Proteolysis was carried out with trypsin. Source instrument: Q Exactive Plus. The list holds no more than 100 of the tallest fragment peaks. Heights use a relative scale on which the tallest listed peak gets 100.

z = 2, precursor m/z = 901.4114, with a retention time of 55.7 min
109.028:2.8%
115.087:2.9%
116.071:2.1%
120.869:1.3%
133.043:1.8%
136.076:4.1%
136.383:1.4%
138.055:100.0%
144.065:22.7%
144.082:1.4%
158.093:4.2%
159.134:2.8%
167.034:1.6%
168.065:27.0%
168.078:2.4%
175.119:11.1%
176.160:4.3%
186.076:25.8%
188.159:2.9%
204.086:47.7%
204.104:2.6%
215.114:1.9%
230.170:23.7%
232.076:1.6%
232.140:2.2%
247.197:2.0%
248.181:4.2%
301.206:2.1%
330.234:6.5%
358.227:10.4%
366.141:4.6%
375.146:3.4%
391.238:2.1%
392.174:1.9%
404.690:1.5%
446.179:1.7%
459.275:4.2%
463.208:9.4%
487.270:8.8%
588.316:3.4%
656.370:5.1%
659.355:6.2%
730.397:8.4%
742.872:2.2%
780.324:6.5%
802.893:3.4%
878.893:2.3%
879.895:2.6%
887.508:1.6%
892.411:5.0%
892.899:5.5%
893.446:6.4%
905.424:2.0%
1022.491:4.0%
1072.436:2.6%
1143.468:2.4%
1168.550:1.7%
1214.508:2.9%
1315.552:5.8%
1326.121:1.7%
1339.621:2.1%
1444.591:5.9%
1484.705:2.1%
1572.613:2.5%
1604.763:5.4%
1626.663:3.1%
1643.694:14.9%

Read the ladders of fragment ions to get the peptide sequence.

Precursor m/z 901.4114 at 2+ works out to 1800.808 Da neutral mass.

y ladder from the C-terminus, baseline water + proton = 19.018:
y1 175.119: +156.101 = R
y2 232.140: +57.021 = G
y3 392.174: +160.034 = C(+57.02)
y4 463.208: +71.034 = A
y ion 780.324: +317.116 = maybe M + W; order not shown
y ion 1072.436: +292.112 = maybe E + Y; order not shown
y ion 1143.468: +71.032 = A
y ion 1214.508: +71.040 = A
y ion 1315.552: +101.044 = T
y ion 1444.591: +129.039 = E
Step from the last y ion to MH+: 357.22 = Q with the terminal +229.16

From the N-terminus, the b series, with one proton (1.007) as its origin:
b1 358.227: +357.220 = Q with the terminal +229.16
b2 487.270: +129.043 = E
b3 588.316: +101.046 = T
b4 659.355: +71.039 = A
b5 730.397: +71.042 = A
b6 893.446: +163.049 = Y
b7 1022.491: +129.045 = E
b ion 1339.621: +317.130 = maybe M + W; order not shown

That gives [TMT6plex]-QETAAYE[317.130]AC[Carbamidomethyl]GR; these steps do not settle the rest.

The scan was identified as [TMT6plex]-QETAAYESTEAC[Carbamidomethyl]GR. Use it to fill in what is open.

317.130: STE, 317.122 by calculation
The peptide's calculated mass is 1800.815 Da.

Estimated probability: 99%
Peak annotations:
m/z 175.119: y1
m/z 232.140: y2
m/z 392.174: y3
m/z 463.208: y4
m/z 780.324: y7
m/z 1072.436: y9
m/z 1143.468: y10
m/z 1214.508: y11
m/z 1315.552: y12
m/z 1444.591: y13
m/z 358.227: b1
m/z 487.270: b2
m/z 588.316: b3
m/z 659.355: b4
m/z 730.397: b5
m/z 893.446: b6
m/z 1022.491: b7
m/z 1339.621: b10
m/z 158.093: y1-NH3
m/z 215.114: y2-NH3
m/z 375.146: y3-NH3
m/z 446.179: y4-NH3
m/z 330.234: a1
m/z 459.275: a2
m/z 892.411: prec-H2O++
m/z 892.899: prec-NH3++
m/z 133.043: imm C(cam)
m/z 136.076: imm Y
m/z 230.170: cleaved tag